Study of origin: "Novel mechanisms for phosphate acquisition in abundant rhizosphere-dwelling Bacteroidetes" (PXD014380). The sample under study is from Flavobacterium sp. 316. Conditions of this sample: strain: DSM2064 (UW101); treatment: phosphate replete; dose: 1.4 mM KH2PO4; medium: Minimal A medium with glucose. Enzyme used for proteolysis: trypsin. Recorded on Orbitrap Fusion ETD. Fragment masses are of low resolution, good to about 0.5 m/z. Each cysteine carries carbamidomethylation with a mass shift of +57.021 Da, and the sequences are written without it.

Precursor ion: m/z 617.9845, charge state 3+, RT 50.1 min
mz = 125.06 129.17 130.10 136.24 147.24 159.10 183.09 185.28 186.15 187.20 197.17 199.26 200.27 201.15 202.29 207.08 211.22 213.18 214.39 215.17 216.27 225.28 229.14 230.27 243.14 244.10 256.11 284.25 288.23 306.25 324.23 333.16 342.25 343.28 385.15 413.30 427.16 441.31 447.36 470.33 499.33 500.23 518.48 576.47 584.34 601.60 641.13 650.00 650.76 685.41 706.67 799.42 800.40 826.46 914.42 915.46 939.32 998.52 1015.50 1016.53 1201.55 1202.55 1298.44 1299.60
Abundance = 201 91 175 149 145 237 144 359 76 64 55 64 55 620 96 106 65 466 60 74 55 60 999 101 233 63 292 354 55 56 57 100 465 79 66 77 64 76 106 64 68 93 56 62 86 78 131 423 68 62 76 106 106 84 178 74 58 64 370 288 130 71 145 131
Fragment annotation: 129.17 y(1)-H2O+; 130.10 y(1)-NH3+; 147.24 y(1)+; 159.10 Imm-W; 201.15 a(2)+; 211.22 b(2)-H2O+; 229.14 b(2)+; 324.23 b(3)-H2O+; 333.16 y(2)+; 342.25 b(3)+; 413.30 a(4)+; 441.31 b(4)+; 447.36 y(3)+; 499.33 y(8)-H2O++; 518.48 b(9)-H2O++; 584.34 y(4)+; 650.00 y(10)++; 685.41 y(5)+; 799.42 y(6)+; 914.42 y(7)+; 915.46 y(7)+ M+1; 998.52 y(8)-NH3+; 1015.50 y(8)+; 1016.53 y(8)+ M+1; 1201.55 y(9)+; 1202.55 y(9)+ M+1
Ranking:
- VEIVLPWTDNTHNWK, probability 99%
Modifications: none; Formula: C86H126N22O24; Calculated monoisotopic mass: 1850.9315 Da; Mass error: +0.1 ppm; Share of listed intensity explained: 53%; Cleavages seen: 13 of 14; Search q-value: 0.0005; Order not fixed by the main ion series: V1-E2